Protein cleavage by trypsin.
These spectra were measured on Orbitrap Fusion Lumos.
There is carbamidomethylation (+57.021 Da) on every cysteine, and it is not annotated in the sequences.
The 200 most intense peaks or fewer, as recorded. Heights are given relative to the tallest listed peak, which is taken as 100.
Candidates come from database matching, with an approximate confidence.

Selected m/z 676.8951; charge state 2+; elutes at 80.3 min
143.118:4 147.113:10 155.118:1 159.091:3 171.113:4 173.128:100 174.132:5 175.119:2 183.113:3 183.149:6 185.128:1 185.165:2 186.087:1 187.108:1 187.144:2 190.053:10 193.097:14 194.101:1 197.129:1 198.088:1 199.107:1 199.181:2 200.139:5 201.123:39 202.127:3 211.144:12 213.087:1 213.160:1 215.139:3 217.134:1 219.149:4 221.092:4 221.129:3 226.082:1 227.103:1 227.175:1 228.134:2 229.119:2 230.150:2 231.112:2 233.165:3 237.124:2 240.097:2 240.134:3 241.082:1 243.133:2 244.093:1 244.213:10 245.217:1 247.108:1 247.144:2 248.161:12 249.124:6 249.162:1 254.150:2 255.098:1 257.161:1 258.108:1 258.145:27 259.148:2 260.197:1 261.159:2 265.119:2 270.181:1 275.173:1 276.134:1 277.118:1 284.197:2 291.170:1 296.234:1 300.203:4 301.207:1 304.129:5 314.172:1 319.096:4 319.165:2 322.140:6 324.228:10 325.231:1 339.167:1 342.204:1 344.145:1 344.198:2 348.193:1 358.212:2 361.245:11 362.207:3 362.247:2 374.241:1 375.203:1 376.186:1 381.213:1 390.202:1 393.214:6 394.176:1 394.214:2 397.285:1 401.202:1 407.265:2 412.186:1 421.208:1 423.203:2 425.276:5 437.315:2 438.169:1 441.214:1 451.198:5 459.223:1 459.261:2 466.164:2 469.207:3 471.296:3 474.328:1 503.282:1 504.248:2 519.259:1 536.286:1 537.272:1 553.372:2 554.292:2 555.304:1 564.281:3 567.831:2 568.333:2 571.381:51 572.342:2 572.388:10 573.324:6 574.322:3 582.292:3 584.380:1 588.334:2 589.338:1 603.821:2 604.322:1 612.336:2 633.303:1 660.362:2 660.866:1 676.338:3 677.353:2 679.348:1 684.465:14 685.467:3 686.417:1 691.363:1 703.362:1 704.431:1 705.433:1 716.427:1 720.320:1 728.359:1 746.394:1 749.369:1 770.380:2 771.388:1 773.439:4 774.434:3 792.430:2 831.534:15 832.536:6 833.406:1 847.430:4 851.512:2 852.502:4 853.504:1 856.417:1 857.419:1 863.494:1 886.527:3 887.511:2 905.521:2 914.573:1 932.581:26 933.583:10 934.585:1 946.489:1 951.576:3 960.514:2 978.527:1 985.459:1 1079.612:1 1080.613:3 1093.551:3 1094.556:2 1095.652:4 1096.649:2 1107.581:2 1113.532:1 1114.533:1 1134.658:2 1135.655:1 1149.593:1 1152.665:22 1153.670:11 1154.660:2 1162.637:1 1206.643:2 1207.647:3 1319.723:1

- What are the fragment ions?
  143.118 is int(LG-28) | 147.113 is y(1) | 171.113 is int(LG) | 173.128 is a(2) | 174.132 is a(2) iso1 | 183.113 is b(2)-18 | 183.149 is int(LP-28) | 187.144 is int(IT-28) | 193.097 is int(GY-28) | 194.101 is int(GY-28) iso1 | 197.129 is int(IT-18) | 199.181 is int(II-28) | 201.123 is b(2) | 202.127 is b(2) iso1 | 211.144 is int(LP) | 215.139 is int(IT) | 221.092 is int(GY) | 221.129 is int(TF-28) | 227.175 is int(II) | 230.150 is a(3) | 231.112 is int(TF-18) | 233.165 is int(FL-28) | 237.124 is int(YT-28) | 240.134 is b(3)-18 | 247.108 is int(YT-18) | 248.161 is y(2) | 249.124 is int(TF) | 249.162 is y(2) iso1 | 258.145 is b(3) | 259.148 is b(3) iso1 | 261.159 is int(FL) | 265.119 is int(YT) | 304.129 is int(GYT-18) | 322.140 is int(GYT) | 324.228 is int(LPI) | 325.231 is int(LPI) iso1 | 344.198 is int(TFL-18) | 358.212 is int(FLP) | 361.245 is y(3) | 362.207 is int(TFL) | 362.247 is y(3) iso1 | 393.214 is a(4) | 394.176 is int(YTF-18) | 394.214 is a(4) iso1 | 407.265 is y(7)-18^2+ | 412.186 is int(YTF) | 421.208 is b(4) | 425.276 is int(PIIT) | 437.315 is int(LPII) | 459.261 is int(TFLP) | 469.207 is int(GYTF) | 471.296 is int(FLPI) | 474.328 is y(4) | 504.248 is b(5)-18 | 553.372 is y(5)-18 | 567.831 is y(10)-18^2+ | 568.333 is y(10)-18^2+ iso1 | 571.381 is y(5) | 572.388 is y(5) iso1 | 684.465 is y(6) | 685.467 is y(6) iso1 | 831.534 is y(7) | 832.536 is y(7) iso1 | 914.573 is y(8)-18 | 932.581 is y(8) | 933.583 is y(8) iso1 | 934.585 is y(8) iso2 | 1095.652 is y(9) | 1096.649 is y(9) iso1 | 1134.658 is y(10)-18 | 1135.655 is y(10)-18 iso1 | 1152.665 is y(10) | 1153.670 is y(10) iso1

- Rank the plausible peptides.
  SLGYTFLPIITK, 99%

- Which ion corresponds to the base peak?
  Peak at m/z 173.128, assigned a(2): the first 2 residues (SL), charge 1+, minus CO.

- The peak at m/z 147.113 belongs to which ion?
  Identity of m/z 147.113: y(1) - the last residue (K), charge 1+.

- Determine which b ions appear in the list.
  b2, b3 and b4.